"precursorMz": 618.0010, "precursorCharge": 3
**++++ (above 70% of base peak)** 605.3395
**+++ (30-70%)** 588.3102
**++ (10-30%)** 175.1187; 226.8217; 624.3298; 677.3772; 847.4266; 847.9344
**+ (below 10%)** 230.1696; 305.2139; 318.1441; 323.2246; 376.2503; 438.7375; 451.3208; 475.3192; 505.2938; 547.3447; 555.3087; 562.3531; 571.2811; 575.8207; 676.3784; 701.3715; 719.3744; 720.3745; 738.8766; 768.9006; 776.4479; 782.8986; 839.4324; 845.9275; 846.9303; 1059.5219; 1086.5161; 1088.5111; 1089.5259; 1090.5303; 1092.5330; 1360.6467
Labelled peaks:
y1 +R: 175.12
y5: 605.34
y6 +D: 720.37
y7^2 +R: 438.74
y10^2 +VAE: 588.31
y13^2 +VSD: 738.88
b1 +[TMTpro]-A: 376.25
b2 +V: 475.32
b3 +S: 562.35
b4 +D: 677.38
b5 +V: 776.45
b9^2: 624.33
b11^2 +PG: 701.37
b12^2 +Y: 782.90
b13^2 +L: 839.43
y9-NH3: 1059.52
y12-NH3: 1360.65
PGY internal: 318.14
intact tag: 305.21
Top hit: [TMTpro]-AVSDVAERDPGYLR
Assignment confidence: 99%
Error: +0.0 ppm
Matched intensity: 63%
Cleavages seen: 11 of 13
Precursor neutral mass: 1850.981 Da

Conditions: Peptides were generated by digestion with trypsin. The data come from Orbitrap Fusion Lumos.